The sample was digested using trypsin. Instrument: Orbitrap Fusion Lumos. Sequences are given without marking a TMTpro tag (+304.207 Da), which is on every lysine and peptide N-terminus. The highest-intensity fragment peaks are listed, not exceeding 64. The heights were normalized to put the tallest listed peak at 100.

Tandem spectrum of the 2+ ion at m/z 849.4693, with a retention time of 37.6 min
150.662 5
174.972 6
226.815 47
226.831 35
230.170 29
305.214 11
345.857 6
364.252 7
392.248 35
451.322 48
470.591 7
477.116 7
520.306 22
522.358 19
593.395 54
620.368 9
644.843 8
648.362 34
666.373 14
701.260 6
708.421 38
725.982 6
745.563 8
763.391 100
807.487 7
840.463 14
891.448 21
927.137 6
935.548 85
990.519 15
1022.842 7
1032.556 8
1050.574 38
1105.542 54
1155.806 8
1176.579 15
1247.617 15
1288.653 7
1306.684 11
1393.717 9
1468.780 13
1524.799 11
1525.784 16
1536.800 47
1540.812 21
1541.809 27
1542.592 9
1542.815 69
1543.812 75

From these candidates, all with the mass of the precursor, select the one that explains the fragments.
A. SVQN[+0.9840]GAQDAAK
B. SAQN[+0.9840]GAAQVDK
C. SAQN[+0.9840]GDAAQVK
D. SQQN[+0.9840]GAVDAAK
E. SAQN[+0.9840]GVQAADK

Choice D (SQQN[+0.9840]GAVDAAK). Series b and y, matched ions: 10 for A, 6 for B, 6 for C, 17 for D and 8 for E.

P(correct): 99%
Ions assigned:
  305.21 tag ion
  364.25 a1
  392.25 b1
  451.32 y1
  520.31 b2
  522.36 y2
  593.40 y3
  620.37 a3
  644.84 y10-H2O^2
  648.36 b3
  708.42 y4
  763.39 b4
  807.49 y5
  840.46 parent-H2O^2
  891.45 b6
  935.55 y7
  990.52 b7
  1032.56 y8-H2O
  1050.57 y8
  1105.54 b8
  1176.58 b9
  1247.62 b10
  1306.68 y10